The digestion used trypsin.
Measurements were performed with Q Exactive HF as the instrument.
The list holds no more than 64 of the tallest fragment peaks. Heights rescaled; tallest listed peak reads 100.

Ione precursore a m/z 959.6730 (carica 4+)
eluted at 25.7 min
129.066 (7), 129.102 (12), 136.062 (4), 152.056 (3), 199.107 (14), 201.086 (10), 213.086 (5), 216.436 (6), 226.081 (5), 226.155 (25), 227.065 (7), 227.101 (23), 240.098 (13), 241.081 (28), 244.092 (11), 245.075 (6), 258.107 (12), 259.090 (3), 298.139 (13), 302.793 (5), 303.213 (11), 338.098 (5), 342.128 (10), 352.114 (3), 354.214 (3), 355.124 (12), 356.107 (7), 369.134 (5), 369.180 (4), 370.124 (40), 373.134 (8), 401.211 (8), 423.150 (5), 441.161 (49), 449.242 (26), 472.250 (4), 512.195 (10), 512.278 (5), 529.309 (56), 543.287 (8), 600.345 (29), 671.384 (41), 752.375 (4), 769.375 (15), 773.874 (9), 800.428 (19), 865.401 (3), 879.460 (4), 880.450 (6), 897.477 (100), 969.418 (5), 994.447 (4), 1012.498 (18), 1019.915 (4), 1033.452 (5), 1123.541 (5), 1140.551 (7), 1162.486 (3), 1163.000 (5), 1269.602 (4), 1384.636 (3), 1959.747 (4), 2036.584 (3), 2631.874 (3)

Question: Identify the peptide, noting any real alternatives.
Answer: [Gln->pyro-Glu]-QEEAAPKQEQEREQGSEQEEQDEQDPEAAPERK
Confidence: 0.99

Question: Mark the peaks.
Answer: 303.213 = y(2), 529.309 = y(4), 600.345 = y(5), 671.384 = y(6), 800.428 = y(7), 897.477 = y(8), 449.242 = y(8)++, 1012.498 = y(9), 1140.551 = y(10), 1269.602 = y(11), 1384.636 = y(12), 241.081 = b(2), 370.124 = b(3), 441.161 = b(4), 512.195 = b(5), 369.180 = b(7)++, 865.401 = b(8), 994.447 = b(9), 969.418 = b(17)++, 1033.452 = b(18)++, 1162.486 = b(20)++, 129.102 = y(1)-H2O, 512.278 = y(4)-NH3, 879.460 = y(8)-H2O, 880.450 = y(8)-NH3, 1123.541 = y(10)-NH3, 352.114 = b(3)-H2O, 423.150 = b(4)-H2O, 213.086 = a(2), 342.128 = a(3), 199.107 = int. PE-CO, 201.086 = int. EA, 226.155 = int. PK, 227.065 = int. DE-H2O, 227.101 = int. PE, 240.098 = int. QE-H2O, 244.092 = int. QD, 245.075 = int. DE, 258.107 = int. QE, 259.090 = int. EE, 298.139 = int. PEA, 354.214 = int. PKQ, 355.124 = int. EQD-H2O, 373.134 = int. EQD

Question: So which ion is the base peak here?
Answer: Ion: y(8). m/z: 897.477. Corresponds to the last 8 residues (PEAAPERK), charge 1+.

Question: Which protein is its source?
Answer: Uncharacterized protein (CNMCM8927_000433, A0AAN5YUL4, Aspergillus lentulus), residues 230 to 262; the same sequence is also encoded elsewhere (other genes: 1).

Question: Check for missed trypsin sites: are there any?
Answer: Total missed: 3 (after K7, R12 and R32).

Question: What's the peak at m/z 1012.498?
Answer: What appears at m/z 1012.498 is y(9), namely the last 9 residues (DPEAAPERK), charge 1+.